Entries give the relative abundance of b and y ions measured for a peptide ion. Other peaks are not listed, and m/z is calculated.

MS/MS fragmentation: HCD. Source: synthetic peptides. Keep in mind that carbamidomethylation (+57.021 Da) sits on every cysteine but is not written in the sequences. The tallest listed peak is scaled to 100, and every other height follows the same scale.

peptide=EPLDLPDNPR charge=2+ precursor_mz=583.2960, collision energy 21
(175.12,1) y1
(227.10,1) b2
(272.17,8) y2
(299.65,1) y5++
(340.19,1) b3
(356.19,2) y6++
(386.21,4) y3
(413.71,1) y7++
(455.21,1) b4
(470.25,5) y8++
(501.24,3) y4
(518.77,3) y9++
(568.30,4) b5
(598.29,100) y5
(711.38,13) y6
(780.38,1) b7
(826.41,9) y7
(894.42,1) b8
(939.49,3) y8

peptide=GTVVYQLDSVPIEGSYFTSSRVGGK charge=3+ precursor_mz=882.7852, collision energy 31
(131.08,2) y3++
(147.11,16) y1
(159.08,6) b2
(258.14,25) b3
(261.16,13) y3
(357.21,25) b4
(360.22,5) y4
(603.36,6) y6
(687.84,5) y13++
(690.39,14) y7
(791.44,13) y8
(792.90,100) y15++
(842.44,12) y16++
(885.95,10) y17++
(938.51,20) y9
(943.47,22) y18++
(1000.01,18) y19++
(1064.04,10) y20++
(1101.57,12) y10
(1145.57,24) y21++
(1188.60,12) y11
(1245.62,25) y12
(1374.66,22) y13
(1487.75,7) y14
(1584.80,83) y15
(1683.87,5) y16

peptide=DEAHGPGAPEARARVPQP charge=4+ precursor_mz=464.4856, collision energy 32
(116.07,50) y1
(244.13,3) y2
(245.08,9) b2
(341.18,3) y3
(374.21,16) y10+++
(447.77,27) y8++
(449.25,6) y13+++
(510.19,5) b5
(512.29,6) y9++
(513.94,17) y15+++
(537.62,14) y16+++
(560.81,100) y10++
(580.62,7) b17+++
(580.64,7) y17+++
(596.33,7) y11++
(624.84,24) y12++
(664.27,9) b7
(673.37,24) y13++
(701.88,47) y14++
(735.31,3) b8

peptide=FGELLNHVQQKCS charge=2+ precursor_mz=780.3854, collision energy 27
(205.10,9) b2
(266.08,62) y2
(334.14,33) b3
(394.18,41) y3
(447.22,20) b4
(522.23,23) y4
(557.28,3) y9++
(560.31,11) b5
(583.80,7) b10++
(613.82,19) y10++
(647.85,32) b11++
(650.29,22) y5
(674.35,7) b6
(678.34,14) y11++
(706.85,19) y12++
(727.86,100) b12++
(749.36,16) y6
(811.41,22) b7
(886.42,27) y7
(910.48,41) b8
(1000.46,42) y8
(1038.54,43) b9
(1113.55,24) y9
(1166.60,54) b10
(1226.63,3) y10
(1294.69,28) b11

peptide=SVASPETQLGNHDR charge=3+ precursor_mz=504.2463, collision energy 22
(175.12,2) y1
(187.11,22) b2
(258.14,5) b3
(345.18,3) b4
(470.73,2) y8++
(541.25,2) y4
(583.78,47) y10++
(598.27,5) y5
(627.30,24) y11++
(662.82,100) y12++
(672.32,3) b7
(711.35,2) y6
(712.35,2) y13++
(839.41,1) y7
(940.46,2) y8

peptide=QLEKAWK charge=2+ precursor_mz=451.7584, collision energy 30
(147.11,100) y1
(242.15,2) b2
(333.19,24) y2
(378.71,5) b6++
(387.73,2) y6++
(404.23,20) y3
(532.32,14) y4
(570.32,1) b5
(661.37,31) y5
(756.40,6) b6
(774.45,5) y6

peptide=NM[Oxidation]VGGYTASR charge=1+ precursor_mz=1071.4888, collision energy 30
(175.12,100) y1
(262.09,31) b2
(333.19,47) y3
(434.24,17) y4
(654.32,19) y6
(711.34,26) y7
(810.41,48) y8

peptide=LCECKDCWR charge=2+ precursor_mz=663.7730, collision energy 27
(175.12,9) y1
(274.12,38) b2
(403.16,16) b3
(462.69,8) y6++
(521.23,27) y3
(527.22,14) y7++
(607.23,100) y8++
(636.26,28) y4
(764.35,17) y5
(806.32,8) b6
(924.38,37) y6
(1053.42,50) y7

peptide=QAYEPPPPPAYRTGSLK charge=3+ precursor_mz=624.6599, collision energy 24
(200.10,6) b2
(363.17,5) b3
(492.21,12) b4
(496.78,1) y9++
(545.31,2) y10++
(589.26,1) b5
(593.83,14) y11++
(642.36,18) y12++
(690.89,100) y13++
(755.41,6) y14++
(836.94,9) y15++
(872.46,1) y16++
(992.55,2) y9
(1089.61,2) y10
(1186.66,2) y11